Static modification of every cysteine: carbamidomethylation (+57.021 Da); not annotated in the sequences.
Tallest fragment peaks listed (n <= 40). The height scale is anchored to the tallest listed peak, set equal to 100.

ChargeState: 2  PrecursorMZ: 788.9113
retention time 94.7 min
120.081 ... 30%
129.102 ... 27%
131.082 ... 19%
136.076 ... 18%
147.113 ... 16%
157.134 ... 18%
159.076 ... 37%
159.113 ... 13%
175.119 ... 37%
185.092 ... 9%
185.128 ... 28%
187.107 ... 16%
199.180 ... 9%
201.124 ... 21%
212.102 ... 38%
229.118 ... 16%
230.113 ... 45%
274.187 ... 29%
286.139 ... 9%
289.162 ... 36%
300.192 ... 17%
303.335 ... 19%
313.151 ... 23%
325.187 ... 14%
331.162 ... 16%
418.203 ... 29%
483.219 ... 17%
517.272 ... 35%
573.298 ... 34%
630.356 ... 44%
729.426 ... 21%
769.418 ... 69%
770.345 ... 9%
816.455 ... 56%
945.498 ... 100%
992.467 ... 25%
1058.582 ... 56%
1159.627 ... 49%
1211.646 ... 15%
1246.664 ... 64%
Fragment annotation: 175.12 -> y1 | 289.16 -> y2 | 418.20 -> y3 | 517.27 -> y4 | 630.36 -> y5 | 729.43 -> y6 | 816.46 -> y7 | 945.50 -> y8 | 1058.58 -> y9 | 1246.66 -> y11 | 159.08 -> b2 | 230.11 -> b3 | 331.16 -> b4 | 1159.63 -> b12 | 212.10 -> b3-H2O | 313.15 -> b4-H2O | 131.08 -> a2 | 159.11 -> int SV-CO | 187.11 -> int SV | 201.12 -> int VE-CO | 229.12 -> int VE | 300.19 -> int SVL
Interpretation: SAATSTIESVLVENR (99%)
Modifications: none | Theoretical neutral mass: 1575.8104 Da | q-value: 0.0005 | Stretches of unproven order: S1-A2, S5-T6

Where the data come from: Protease: trypsin. The spectra were recorded on Q Exactive HF.